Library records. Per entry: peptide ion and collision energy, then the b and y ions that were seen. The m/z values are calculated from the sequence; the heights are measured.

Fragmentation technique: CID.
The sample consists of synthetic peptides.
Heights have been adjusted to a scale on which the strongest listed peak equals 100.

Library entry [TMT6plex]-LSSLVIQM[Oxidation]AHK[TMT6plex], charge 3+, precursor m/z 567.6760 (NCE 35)
257.171: 25.0 y2++
292.690: 8.3 y3++
366.207: 16.7 y4++
376.276: 66.7 y1+
430.286: 8.3 b2+
486.779: 25.0 y6++
513.335: 83.3 y2+
584.372: 41.7 y3+
630.402: 25.0 b4+
663.376: 25.0 b10++
679.887: 8.3 y10++
729.471: 100.0 b5+
731.407: 25.0 y4+
842.555: 50.0 b6+
859.466: 8.3 y5+
970.613: 16.7 b7+
1188.686: 8.3 b9+

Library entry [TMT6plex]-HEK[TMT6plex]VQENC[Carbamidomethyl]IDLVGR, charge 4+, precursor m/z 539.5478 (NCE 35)
232.140: 4.0 y2+
331.209: 11.0 y3+
336.706: 2.0 y6++
360.890: 5.0 b5+++
403.905: 8.0 b6+++
416.721: 3.0 y7++
427.268: 3.0 b3++
441.919: 19.0 b7+++
444.293: 13.0 y4+
473.742: 2.0 y8++
476.803: 7.0 b4++
495.262: 100.0 b8+++
559.320: 67.0 y5+
571.299: 43.0 b10+++
605.353: 8.0 b6++
608.994: 15.0 b11+++
642.017: 4.0 b12+++
662.375: 10.0 b7++
672.404: 18.0 y6+
742.390: 31.0 b8++
798.932: 6.0 b9++
832.435: 4.0 y7+
856.446: 6.0 b10++
912.988: 2.0 b11++
946.477: 1.0 y8+

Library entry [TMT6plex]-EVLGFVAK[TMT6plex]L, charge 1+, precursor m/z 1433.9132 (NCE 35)
458.281: 4.0 b2+
489.360: 6.0 y2+
560.397: 11.0 y3+
571.365: 7.0 b3+
628.387: 13.0 b4+
659.465: 8.0 y4+
775.455: 29.0 b5+
806.534: 4.0 y5+
863.555: 18.0 y6+
874.524: 29.0 b6+
945.561: 24.0 b7+
976.639: 14.0 y7+
1075.708: 22.0 y8+
1302.819: 100.0 b8+

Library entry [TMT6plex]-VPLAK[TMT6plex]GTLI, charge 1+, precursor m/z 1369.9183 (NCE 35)
539.375: 2.0 b3+
610.413: 3.0 b4+
760.513: 7.0 y5+
831.550: 6.0 y6+
967.670: 22.0 b5+
1024.692: 7.0 b6+
1041.687: 100.0 y8+
1125.740: 17.0 b7+
1238.824: 34.0 b8+

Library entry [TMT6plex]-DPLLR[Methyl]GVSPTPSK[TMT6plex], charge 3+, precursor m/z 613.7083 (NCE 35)
280.684: 3.0 y3++
345.197: 25.0 b1+
376.276: 5.0 y1+
379.734: 2.0 y5++
419.771: 4.0 b5++
423.250: 1.0 y6++
442.250: 1.0 b2+
448.282: 2.0 b6++
463.308: 4.0 y2+
497.816: 3.0 b7++
501.295: 1.0 y8++
541.332: 6.0 b8++
555.334: 6.0 b3+
560.361: 26.0 y3+
586.353: 4.0 y9++
589.858: 2.0 b9++
640.382: 6.0 b10++
642.896: 1.0 y10++
661.408: 3.0 y4+
668.418: 8.0 b4+
699.438: 1.0 y11++
732.425: 4.0 b12++
747.964: 100.0 y12++
758.461: 14.0 y5+
845.493: 6.0 y6+
944.561: 1.0 y7+
1001.583: 5.0 y8+
1081.657: 1.0 b8+
1279.757: 1.0 b10+

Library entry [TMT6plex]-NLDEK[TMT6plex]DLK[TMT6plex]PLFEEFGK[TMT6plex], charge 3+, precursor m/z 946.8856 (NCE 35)
344.213: 6.0 b1+
376.276: 13.0 y1+
433.297: 12.0 y2+
457.297: 2.0 b2+
529.816: 2.0 b5++
572.324: 30.0 b3+
580.366: 16.0 y3+
587.329: 36.0 b6++
598.332: 4.0 y8++
643.871: 2.0 b7++
701.367: 12.0 b4+
709.408: 20.0 y4+
776.961: 19.0 y9++
822.500: 100.0 b8++
833.503: 78.0 y10++
838.451: 15.0 y5+
871.027: 6.0 b9++
891.016: 9.0 y11++
927.569: 13.0 b10++
985.519: 13.0 y6+
1001.103: 8.0 b11++
1058.625: 5.0 b5+
1065.624: 27.0 b12++
1069.645: 19.0 y12++
1098.603: 3.0 y7+
1130.146: 32.0 b13++
1134.166: 31.0 y13++
1173.652: 67.0 b6+
1191.680: 17.0 y14++
1195.656: 80.0 y8+
1203.680: 10.0 b14++
1232.191: 8.0 b15++
1248.222: 4.0 y15++
1286.736: 8.0 b7+
1552.914: 3.0 y9+
1643.994: 7.0 b8+
1665.998: 11.0 y10+